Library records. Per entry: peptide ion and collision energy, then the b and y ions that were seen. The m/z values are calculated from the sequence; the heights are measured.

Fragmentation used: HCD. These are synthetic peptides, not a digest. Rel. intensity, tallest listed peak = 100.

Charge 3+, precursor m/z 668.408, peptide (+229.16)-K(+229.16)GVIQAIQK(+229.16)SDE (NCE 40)
148.060(3) (y1)
294.218(5) (b1++)
322.728(19) (b2++)
372.263(61) (b3++)
428.805(47) (b4++)
492.834(100) (b5++)
528.352(66) (b6++)
584.895(14) (b7++)
587.428(9) (b1)
644.450(9) (b2)
648.924(7) (b8++)
707.377(24) (y4)
743.518(15) (b3)
835.436(25) (y5)
856.602(13) (b4)
948.520(15) (y6)
984.661(10) (b5)
1019.557(13) (y7)
1055.698(11) (b6)
1147.616(6) (y8)
1168.782(3) (b7)
1260.700(4) (y9)

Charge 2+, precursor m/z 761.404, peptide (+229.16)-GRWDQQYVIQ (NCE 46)
147.076(61) (y1)
260.160(9) (y2)
287.192(11) (b1)
436.732(45) (b5++)
443.293(20) (b2)
500.762(61) (b6++)
582.293(11) (b7++)
629.372(9) (b3)
744.399(100) (b4)
872.458(55) (b5)
1000.516(36) (b6)
1163.579(9) (b7)

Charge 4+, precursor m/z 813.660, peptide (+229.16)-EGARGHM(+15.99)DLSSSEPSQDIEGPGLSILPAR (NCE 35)
172.108(1) (y3++)
175.119(16) (y1)
246.156(1) (y2)
343.209(33) (y3)
359.213(4) (b1)
456.293(19) (y4)
462.287(8) (y9++)
490.798(3) (y10++)
492.748(1) (b7++)
534.917(2) (b13+++)
550.261(13) (b8++)
569.377(14) (y5)
596.279(1) (b15+++)
606.803(7) (b9++)
650.319(8) (b10++)
656.409(45) (y6)
677.308(7) (b17+++)
693.835(7) (b11++)
737.351(12) (b12++)
769.493(10) (y7)
801.873(100) (b13++)
826.515(13) (y8)
837.453(3) (b6)
893.915(9) (b15++)
923.567(36) (y9)
957.944(7) (b16++)
980.589(56) (y10)
984.488(4) (b7)
1015.458(45) (b17++)
1072.000(6) (b18++)
1099.515(3) (b8)
1109.631(49) (y11)
1136.521(10) (b19++)
1165.032(8) (b20++)
1222.715(6) (y12)
1337.742(6) (y13)

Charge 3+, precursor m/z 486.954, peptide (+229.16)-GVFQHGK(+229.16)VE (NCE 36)
148.060(1) (y1)
247.129(1) (y2)
287.192(4) (b1)
386.260(38) (b2)
399.737(40) (y5++)
428.237(16) (b6++)
533.328(43) (b3)
604.387(11) (y3)
606.866(1) (b7++)
661.387(100) (b4)
798.467(12) (y5)

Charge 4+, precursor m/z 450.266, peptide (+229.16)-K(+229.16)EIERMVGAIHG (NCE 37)
213.098(65) (y2)
294.218(5) (b1++)
326.182(3) (y3)
358.739(17) (b2++)
372.238(14) (b5+++)
415.281(13) (b3++)
415.918(3) (b6+++)
448.941(4) (b7+++)
454.241(7) (y5)
467.948(45) (b8+++)
479.802(15) (b4++)
491.627(100) (b9+++)
529.322(23) (b10+++)
553.309(2) (y6)
557.853(4) (b5++)
623.373(8) (b6++)
672.907(3) (b7++)
701.418(62) (b8++)
736.937(67) (b9++)
1245.739(1) (b6)

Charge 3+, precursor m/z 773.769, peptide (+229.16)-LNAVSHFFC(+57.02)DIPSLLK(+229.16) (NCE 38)
343.254(4) (b1)
376.276(35) (y1)
393.768(5) (y5++)
426.250(61) (b6++)
457.297(4) (b2)
489.360(22) (y2)
499.785(44) (b7++)
528.334(12) (b3)
573.319(20) (b8++)
602.444(12) (y3)
627.403(25) (b4)
653.334(7) (b9++)
689.476(16) (y4)
710.848(76) (b10++)
714.435(47) (b5)
767.390(3) (b11++)
786.529(100) (y5)
851.494(15) (b6)
899.613(7) (y6)
998.562(4) (b7)
1014.640(3) (y7)
1145.630(1) (b8)
1174.670(4) (y8)
1321.739(3) (y9)
1420.688(2) (b10)

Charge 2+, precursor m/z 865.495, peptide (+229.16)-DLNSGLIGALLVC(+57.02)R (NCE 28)
175.119(49) (y1)
335.150(28) (y2)
345.197(100) (b1)
434.218(21) (y3)
458.281(53) (b2)
547.302(20) (y4)
572.324(45) (b3)
659.356(26) (b4)
660.386(14) (y5)
716.378(16) (b5)
731.423(9) (y6)
788.445(50) (y7)
829.462(44) (b6)
901.529(23) (y8)
942.546(35) (b7)
999.567(9) (b8)
1014.613(5) (y9)
1070.604(13) (b9)
1071.634(20) (y10)
1158.666(13) (y11)
1183.688(13) (b10)
1272.709(13) (y12)
1296.772(8) (b11)
1385.793(7) (y13)
1395.841(3) (b12)